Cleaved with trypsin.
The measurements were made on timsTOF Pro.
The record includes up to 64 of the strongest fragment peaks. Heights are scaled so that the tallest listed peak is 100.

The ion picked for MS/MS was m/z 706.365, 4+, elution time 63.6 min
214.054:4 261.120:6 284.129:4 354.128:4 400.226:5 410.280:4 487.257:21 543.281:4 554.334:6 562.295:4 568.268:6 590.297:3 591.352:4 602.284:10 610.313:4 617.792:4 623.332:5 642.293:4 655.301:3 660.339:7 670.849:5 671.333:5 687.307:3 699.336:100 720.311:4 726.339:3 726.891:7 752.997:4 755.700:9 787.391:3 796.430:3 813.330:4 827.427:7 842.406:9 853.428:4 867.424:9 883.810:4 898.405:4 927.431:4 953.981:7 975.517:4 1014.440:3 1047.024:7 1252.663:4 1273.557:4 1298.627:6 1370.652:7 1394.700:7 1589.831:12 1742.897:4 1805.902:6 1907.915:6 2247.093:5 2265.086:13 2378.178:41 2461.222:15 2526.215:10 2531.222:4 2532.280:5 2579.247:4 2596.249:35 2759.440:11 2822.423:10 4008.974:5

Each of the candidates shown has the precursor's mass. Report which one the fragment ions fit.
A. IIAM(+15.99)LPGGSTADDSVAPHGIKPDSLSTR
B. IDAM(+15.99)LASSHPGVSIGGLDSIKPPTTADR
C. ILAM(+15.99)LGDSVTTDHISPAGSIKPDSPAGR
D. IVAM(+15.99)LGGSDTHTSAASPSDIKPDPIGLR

The answer is C. How many b and y ions match? 6 for A, 1 for B, 18 for C and 0 for D.

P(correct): 0.99
Identified fragments:
y4: 400.226
y5: 487.257
y6: 602.284
y7: 699.336
y15^2: 726.891
y23^3: 755.700
y8: 827.427
y25^3: 842.406
y19^2: 953.981
y21^2: 1047.024
y13: 1252.663
y26^2: 1298.627
b13: 1370.652
y16: 1589.831
y18: 1805.902
y23-H2O: 2247.093
y23: 2265.086
y24: 2378.178
y25-CH4SO: 2461.222
y26-NH3: 2579.247
y26: 2596.249
precursor: 2822.423